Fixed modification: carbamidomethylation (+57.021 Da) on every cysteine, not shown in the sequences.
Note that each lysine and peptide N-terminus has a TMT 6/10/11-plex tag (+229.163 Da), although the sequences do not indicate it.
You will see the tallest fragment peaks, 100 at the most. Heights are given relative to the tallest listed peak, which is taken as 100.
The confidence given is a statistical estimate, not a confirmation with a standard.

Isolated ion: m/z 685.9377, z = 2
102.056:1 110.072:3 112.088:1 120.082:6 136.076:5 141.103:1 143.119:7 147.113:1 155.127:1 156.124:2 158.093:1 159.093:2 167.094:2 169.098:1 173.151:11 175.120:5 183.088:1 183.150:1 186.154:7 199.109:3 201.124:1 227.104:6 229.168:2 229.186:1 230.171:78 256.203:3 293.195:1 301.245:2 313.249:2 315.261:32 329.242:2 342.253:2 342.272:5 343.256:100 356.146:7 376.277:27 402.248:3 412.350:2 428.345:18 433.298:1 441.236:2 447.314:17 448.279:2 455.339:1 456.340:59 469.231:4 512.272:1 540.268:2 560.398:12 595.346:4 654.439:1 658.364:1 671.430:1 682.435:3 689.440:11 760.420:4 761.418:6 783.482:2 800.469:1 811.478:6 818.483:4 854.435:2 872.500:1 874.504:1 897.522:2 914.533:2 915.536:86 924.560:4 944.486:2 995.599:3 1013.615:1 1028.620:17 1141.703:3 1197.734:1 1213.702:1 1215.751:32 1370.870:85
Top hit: LIPEELAK (prob. 99%)
Modifications: only the fixed ones | Calculated mass: 1369.8586 Da | Precursor mass error: +1.6 ppm | Bonds covered: 7 of 7 | Protein match: Malate synthase (aceB, Q0K9K7) | Position in protein: 481-488 | Protein's organism: Cupriavidus necator | Order not fixed by the main ion series: none
Peaks accounted for:
102.056: imm. E
199.109: internal-PE-CO
227.104: internal-PE
230.171: intact tag
315.261: a1
343.256: b1
356.146: internal-PEE
376.277: y1
428.345: a2
447.314: y2
456.340: b2
469.231: internal-IPEE
540.268: internal-PEELA
560.398: y3
654.439: a4
671.430: y4-H2O
682.435: b4
689.440: y4
783.482: a5
800.469: y5-H2O
811.478: b5
818.483: y5
897.522: y6-H2O
915.536: y6
924.560: b6
995.599: b7
1028.620: y7
1370.870: precursor

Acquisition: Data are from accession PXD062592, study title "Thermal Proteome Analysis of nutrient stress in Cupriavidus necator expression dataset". The sample under study is from Cupriavidus necator H16. Recorded for this sample: strain: H16; material: cells. The peptides come from proteins digested with trypsin. Data acquired on Q Exactive. Peaks come from MaxQuant's processed lists, in which most multiply charged fragments are given as 1+.